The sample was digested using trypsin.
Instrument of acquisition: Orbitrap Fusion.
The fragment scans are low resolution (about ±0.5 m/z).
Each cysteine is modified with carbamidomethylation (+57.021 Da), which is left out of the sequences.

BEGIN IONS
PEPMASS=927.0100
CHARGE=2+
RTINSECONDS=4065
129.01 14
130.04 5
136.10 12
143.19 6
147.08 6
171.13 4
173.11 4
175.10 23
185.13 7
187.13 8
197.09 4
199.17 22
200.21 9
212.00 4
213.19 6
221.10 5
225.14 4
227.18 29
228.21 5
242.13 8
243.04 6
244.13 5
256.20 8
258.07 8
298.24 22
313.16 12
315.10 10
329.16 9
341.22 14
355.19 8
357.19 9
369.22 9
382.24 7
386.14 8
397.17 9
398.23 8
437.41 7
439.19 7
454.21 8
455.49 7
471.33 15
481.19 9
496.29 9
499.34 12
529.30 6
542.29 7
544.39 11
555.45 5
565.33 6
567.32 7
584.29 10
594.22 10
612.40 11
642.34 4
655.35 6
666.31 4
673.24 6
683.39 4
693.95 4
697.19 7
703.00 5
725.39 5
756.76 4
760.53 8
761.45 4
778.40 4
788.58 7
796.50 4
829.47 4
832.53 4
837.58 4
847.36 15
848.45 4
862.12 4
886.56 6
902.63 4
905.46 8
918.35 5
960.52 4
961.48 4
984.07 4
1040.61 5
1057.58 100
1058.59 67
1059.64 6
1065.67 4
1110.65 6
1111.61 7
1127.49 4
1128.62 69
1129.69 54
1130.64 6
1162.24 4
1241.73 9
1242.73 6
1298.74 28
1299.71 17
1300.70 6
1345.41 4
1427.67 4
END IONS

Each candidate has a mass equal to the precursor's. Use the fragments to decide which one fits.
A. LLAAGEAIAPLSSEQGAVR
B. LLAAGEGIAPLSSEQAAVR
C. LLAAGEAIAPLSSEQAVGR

Candidate B: LLAAGEGIAPLSSEQAAVR.

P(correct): 0.99
Assignments: {"175.10": "y1", "199.17": "a2", "227.18": "b2", "256.20": "y2-H2O", "298.24": "b3", "341.22": "a4", "369.22": "b4", "529.30": "y10(2+)", "544.39": "y5", "555.45": "b6", "584.29": "a7", "594.22": "b7-H2O", "612.40": "b7", "655.35": "y6-H2O", "673.24": "y6", "725.39": "b8", "760.53": "y7", "761.45": "y7+i", "796.50": "b9", "829.47": "y8-H2O", "847.36": "y8", "848.45": "y8+i", "960.52": "y9", "1040.61": "y10-NH3", "1057.58": "y10", "1058.59": "y10+i", "1065.67": "a12", "1110.65": "y11-H2O", "1111.61": "y11-NH3", "1128.62": "y11", "1129.69": "y11+i", "1241.73": "y12", "1242.73": "y12+i", "1298.74": "y13", "1299.71": "y13+i", "1427.67": "y14"}